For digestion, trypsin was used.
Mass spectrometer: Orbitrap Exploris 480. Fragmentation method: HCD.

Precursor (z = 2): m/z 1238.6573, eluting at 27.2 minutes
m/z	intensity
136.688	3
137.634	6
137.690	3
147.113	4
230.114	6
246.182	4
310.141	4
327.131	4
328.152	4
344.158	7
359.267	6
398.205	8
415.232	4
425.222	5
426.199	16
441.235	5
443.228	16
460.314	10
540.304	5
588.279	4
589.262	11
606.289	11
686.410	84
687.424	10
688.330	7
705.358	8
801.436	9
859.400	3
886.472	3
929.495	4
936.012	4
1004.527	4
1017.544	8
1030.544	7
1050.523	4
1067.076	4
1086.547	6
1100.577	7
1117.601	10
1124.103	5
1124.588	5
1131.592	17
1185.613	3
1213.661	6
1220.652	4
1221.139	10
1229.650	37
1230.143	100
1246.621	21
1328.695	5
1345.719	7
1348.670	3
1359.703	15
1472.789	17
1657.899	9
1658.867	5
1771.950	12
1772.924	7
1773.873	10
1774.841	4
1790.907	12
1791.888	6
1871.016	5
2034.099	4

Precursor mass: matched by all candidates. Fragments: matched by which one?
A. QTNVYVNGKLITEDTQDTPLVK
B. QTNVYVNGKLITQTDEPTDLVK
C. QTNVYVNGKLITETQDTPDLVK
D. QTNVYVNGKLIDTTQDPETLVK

Choice D (QTNVYVNGKLIDTTQDPETLVK).

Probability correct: 99%
Peak annotations: y1+ = 147.11, b2+ = 230.11, y2+ = 246.18, internal-PET-H2O = 310.14, b3-NH3+ = 327.13, internal-PET = 328.15, b3+ = 344.16, y3+ = 359.27, a4+ = 415.23, b4-NH3+ = 426.20, internal-PETL = 441.24, b4+ = 443.23, y4+ = 460.31, internal-PETLV = 540.30, b5-H2O+ = 588.28, b5-NH3+ = 589.26, b5+ = 606.29, y6+ = 686.41, b6-NH3+ = 688.33, b6+ = 705.36, y7+ = 801.44, b8-NH3+ = 859.40, y16++ = 886.47, y8+ = 929.50, y17++ = 936.01, b9+ = 1004.53, y18++ = 1017.54, y9+ = 1030.54, b19-H2O++ = 1050.52, y19++ = 1067.08, b10-NH3+ = 1100.58, b10+ = 1117.60, y20++ = 1124.10, y10+ = 1131.59, b11-NH3+ = 1213.66, precursor-H2O++ = 1229.65, precursor-NH3++ = 1230.14, y11+ = 1246.62, b12-NH3+ = 1328.70, b12+ = 1345.72, y12+ = 1359.70, y13+ = 1472.79, y15+ = 1657.90, y16+ = 1771.95, b16-NH3+ = 1773.87, b16+ = 1790.91, y17+ = 1871.02